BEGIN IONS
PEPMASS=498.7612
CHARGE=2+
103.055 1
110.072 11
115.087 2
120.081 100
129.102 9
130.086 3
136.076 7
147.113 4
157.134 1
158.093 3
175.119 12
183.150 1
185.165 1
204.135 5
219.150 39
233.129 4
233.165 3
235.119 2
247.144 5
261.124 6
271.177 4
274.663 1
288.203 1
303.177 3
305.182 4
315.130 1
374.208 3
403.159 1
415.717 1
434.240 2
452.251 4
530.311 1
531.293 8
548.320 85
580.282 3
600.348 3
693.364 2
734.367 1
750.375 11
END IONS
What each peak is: 175.119 is y1+, 288.203 is y2+, 548.320 is y4+, 274.663 is y4++, 750.375 is y6+, 247.144 is b2+, 158.093 is y1-NH3+, 271.177 is y2-NH3+, 434.240 is y3-NH3+, 530.311 is y4-H2O+, 531.293 is y4-NH3+, 219.150 is a2+, 233.129 is PY-CO internal, 261.124 is PY internal, 374.208 is PYL internal, 120.081 is immonium F, 136.076 is immonium Y
Candidate sequences: {"FVSDPYLR": "fairly confident"}
Elemental formula: C47H69N11O13
Theoretical neutral mass: 995.5076 Da
Precursor mass error: +0.2 ppm
Intensity explained: 81%
Cleavages seen: 4 of 7
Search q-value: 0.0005
Species: Neurospora crassa

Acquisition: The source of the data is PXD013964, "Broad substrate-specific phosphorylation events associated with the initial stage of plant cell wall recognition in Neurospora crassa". The analysed material came from Neurospora crassa. Experimental condition: strain: FGSC 2489; genotype: wild type; medium: Vogel's salts, pre-grown on 2% sucrose; treatment: D-galacturonic acid + L-rhamnose; dose: 1 mM each; time: 2 minute. The peptides come from proteins digested with trypsin. The mass spectrometer used for acquisition was Q Exactive.